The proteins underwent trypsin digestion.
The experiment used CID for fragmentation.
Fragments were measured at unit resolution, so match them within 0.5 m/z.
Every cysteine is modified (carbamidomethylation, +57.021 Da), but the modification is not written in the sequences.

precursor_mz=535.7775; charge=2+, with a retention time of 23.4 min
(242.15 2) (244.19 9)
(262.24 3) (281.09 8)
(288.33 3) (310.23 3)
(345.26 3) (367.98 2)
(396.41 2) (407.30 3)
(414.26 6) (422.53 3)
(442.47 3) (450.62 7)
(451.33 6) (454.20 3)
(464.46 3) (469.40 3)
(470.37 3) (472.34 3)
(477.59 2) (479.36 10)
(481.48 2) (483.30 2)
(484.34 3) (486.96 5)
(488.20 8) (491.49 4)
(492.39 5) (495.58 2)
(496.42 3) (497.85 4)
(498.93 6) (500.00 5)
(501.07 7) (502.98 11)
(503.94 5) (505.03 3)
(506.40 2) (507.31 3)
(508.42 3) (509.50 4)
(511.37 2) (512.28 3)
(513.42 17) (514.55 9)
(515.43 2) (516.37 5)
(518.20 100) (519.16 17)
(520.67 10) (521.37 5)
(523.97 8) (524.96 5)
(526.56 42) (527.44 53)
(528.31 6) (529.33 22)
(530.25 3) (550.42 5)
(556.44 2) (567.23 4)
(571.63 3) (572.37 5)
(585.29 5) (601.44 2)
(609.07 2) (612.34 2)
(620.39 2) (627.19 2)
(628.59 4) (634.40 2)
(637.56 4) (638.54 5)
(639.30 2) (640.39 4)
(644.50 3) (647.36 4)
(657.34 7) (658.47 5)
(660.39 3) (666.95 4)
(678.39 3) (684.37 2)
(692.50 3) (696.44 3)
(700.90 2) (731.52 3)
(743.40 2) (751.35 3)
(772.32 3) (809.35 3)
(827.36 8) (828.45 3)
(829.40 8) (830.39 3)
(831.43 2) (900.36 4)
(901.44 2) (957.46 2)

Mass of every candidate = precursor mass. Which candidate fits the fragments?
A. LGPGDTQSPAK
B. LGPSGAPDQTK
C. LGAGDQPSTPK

Answer: C
Matched b and y ion counts: 5 for A, 6 for B and 14 for C.

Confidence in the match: 99%
Labelled peaks:
* 242.15 = b3
* 244.19 = y2
* 345.26 = y3
* 479.36 = y10^2
* 512.28 = y5-NH3
* 526.56 = prec-H2O^2
* 529.33 = y5
* 530.25 = y5 iso1
* 640.39 = y6-NH3
* 657.34 = y6
* 809.35 = b9-H2O
* 827.36 = b9
* 828.45 = b9 iso1
* 829.40 = y8
* 830.39 = y8 iso1
* 957.46 = y10